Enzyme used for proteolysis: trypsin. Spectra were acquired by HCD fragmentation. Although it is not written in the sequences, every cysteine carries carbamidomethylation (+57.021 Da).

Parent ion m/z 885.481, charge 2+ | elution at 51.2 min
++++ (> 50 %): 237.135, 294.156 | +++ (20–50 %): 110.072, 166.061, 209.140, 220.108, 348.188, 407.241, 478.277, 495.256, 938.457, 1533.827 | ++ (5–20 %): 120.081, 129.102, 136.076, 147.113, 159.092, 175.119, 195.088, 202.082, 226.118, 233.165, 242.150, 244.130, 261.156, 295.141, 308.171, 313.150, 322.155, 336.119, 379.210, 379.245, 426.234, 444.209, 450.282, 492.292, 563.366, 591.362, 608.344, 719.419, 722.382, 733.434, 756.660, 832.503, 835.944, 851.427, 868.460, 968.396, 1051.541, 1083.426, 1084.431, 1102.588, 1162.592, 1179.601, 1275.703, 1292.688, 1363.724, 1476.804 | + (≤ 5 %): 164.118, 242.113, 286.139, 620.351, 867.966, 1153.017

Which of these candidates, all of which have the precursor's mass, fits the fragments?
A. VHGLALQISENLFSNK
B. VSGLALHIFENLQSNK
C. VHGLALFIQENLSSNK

Answer: A
b and y ion matches: 23 for A, 5 for B and 14 for C.

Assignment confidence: 99%
Interpreted peaks: 110.072 immonium H | 120.081 immonium F | 129.102 y1-H2O | 147.113 y1 | 195.088 internal HG | 202.082 internal SN | 209.140 a2 | 237.135 b2 | 242.150 internal LQ | 244.130 y2-NH3 | 261.156 y2 | 294.156 b3 | 308.171 internal HGL | 348.188 y3 | 379.210 internal HGLA | 379.245 a4 | 407.241 b4 | 444.209 internal ISEN | 450.282 a5 | 478.277 b5 | 495.256 y4 | 563.366 a6 | 591.362 b6 | 608.344 y5 | 719.419 b7 | 722.382 y6 | 832.503 b8 | 835.944 y15++ | 851.427 y7 | 938.457 y8 | 1051.541 y9 | 1179.601 y10 | 1275.703 b12 | 1292.688 y11 | 1363.724 y12 | 1476.804 y13 | 1533.827 y14